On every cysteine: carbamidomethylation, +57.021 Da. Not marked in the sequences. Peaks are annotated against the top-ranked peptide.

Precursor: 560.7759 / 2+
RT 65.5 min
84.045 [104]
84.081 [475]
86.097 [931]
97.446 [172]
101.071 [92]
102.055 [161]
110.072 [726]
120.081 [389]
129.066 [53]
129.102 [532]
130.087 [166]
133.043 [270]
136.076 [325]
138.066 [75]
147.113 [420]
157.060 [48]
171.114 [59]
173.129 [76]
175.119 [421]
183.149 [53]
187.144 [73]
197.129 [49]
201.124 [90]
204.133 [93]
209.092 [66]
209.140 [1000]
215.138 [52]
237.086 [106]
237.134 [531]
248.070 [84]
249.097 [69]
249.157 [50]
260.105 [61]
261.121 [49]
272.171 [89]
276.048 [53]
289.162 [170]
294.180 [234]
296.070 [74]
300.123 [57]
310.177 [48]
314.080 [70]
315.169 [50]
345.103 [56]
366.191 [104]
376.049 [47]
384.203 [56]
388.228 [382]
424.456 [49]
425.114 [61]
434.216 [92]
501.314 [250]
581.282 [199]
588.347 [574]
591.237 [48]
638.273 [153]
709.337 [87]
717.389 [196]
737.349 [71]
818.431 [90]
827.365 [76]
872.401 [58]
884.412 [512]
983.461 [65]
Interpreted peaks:
209.140: a2
110.072: immonium H
129.102: y1-H2O
237.134: b2
884.412: y8
84.081: immonium K-NH3
147.113: y1
120.081: immonium F
294.180: y2
130.087: y1-NH3
638.273: y6
366.191: b3-H2O
827.365: b8
737.349: y7
384.203: b3
345.103: int GGDD
Match: HVFVGGDDFK
Probability: 99%
Modified residues: none
Molecular formula: C52H73N13O15
Theoretical neutral mass: 1119.5349 Da
Precursor mass error: +2.1 ppm
Residues the ladder does not order: H1-V2, G5-D8

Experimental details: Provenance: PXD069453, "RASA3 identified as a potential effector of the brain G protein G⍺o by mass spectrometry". Species: Mus musculus. Recorded for this sample: material: whole brain lysate immunoprecipitate; treatment: anti-Gαo IP, GTPγS; dose: 100 µM nucleotide; extract: gel plug in-gel tryptic digest. The protein sample was treated with trypsin for digestion. Tandem mass spectra were obtained on Q Exactive Plus by means of HCD fragmentation.